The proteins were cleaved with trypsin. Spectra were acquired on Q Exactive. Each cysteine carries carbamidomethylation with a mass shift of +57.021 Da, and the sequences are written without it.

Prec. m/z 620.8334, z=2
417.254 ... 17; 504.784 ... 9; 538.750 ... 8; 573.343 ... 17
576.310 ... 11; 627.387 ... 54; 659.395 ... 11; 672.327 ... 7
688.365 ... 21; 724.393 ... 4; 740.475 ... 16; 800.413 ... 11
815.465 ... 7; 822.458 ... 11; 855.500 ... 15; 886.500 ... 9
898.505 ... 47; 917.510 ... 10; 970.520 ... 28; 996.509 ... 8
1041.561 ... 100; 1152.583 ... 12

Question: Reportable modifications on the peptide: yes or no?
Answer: Modifications to report: none.

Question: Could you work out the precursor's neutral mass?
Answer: With 1.00728 as the proton mass, (m/z − 1.00728) × 2 = 1239.652 Da.

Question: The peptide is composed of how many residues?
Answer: 12 residues in total.

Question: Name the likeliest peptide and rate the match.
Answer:
1) AQADDLPLVGNK	99%

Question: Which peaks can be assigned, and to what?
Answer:
| m/z | ion |
|---|---|
| 417.254 | y4 |
| 627.387 | y6 +PL |
| 740.475 | y7 +L |
| 855.500 | y8 +D |
| 970.520 | y9 +D |
| 1041.561 | y10 +A |
| 1152.583 | y11-NH3 |
| 576.310 | y11-H2O^2 |

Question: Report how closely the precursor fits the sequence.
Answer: The mass error is +5.1 ppm, as the calculated m/z is 620.8302.

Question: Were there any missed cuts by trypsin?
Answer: Zero missed sites.

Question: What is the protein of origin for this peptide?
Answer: 2-Cys peroxiredoxin BAS1, chloroplastic (BAS1, Q96291), residues 67 to 78 (shared; other genes: 5).

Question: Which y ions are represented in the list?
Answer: y4, y6, y7, y8, y9 and y10.